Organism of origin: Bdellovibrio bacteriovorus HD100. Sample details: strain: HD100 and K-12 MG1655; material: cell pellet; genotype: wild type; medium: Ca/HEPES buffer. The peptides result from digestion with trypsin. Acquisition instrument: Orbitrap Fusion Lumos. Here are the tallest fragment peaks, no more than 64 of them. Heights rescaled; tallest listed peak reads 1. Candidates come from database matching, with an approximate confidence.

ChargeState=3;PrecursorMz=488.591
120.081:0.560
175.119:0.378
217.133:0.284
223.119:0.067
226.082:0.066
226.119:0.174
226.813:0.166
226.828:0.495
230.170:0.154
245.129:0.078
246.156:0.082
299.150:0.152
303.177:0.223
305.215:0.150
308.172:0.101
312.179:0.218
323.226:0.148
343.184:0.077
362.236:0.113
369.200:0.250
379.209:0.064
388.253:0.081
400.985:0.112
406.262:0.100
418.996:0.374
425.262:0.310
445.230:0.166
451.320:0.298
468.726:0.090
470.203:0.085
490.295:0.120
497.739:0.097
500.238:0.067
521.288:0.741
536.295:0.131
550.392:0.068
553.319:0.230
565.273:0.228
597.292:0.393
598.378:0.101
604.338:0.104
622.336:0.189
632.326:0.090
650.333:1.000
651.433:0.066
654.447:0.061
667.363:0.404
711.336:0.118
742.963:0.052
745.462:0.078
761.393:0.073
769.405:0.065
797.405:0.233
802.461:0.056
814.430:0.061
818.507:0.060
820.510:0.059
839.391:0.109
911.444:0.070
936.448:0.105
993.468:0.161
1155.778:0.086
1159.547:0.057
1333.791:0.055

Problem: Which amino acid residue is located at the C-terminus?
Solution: R, that is, arginine.

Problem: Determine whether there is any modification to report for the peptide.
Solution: Yes, specifically a TMTpro tag on the N-terminus.

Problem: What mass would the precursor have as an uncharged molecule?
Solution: 1462.751 Da, where the mass equals 3 times (m/z − 1.00728).

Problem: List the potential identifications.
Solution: [TMTpro]-TDEFNQLHR [0.99]

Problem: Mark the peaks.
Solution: 650.333 = b3+, 521.288 = b2+, 120.081 = immonium F, 667.363 = y5+, 175.119 = y1+, 425.262 = y3+, 797.405 = b4+, 553.319 = y4+, 312.179 = y2+, 622.336 = a3+, 305.215 = cleaved tag, 536.295 = y4-NH3+, 406.262 = b1+, 632.326 = b3-H2O+, 911.444 = b5+, 769.405 = a4+, 379.209 = internal QLH, 814.430 = y6+

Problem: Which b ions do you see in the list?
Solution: b1, b2, b3, b4 and b5.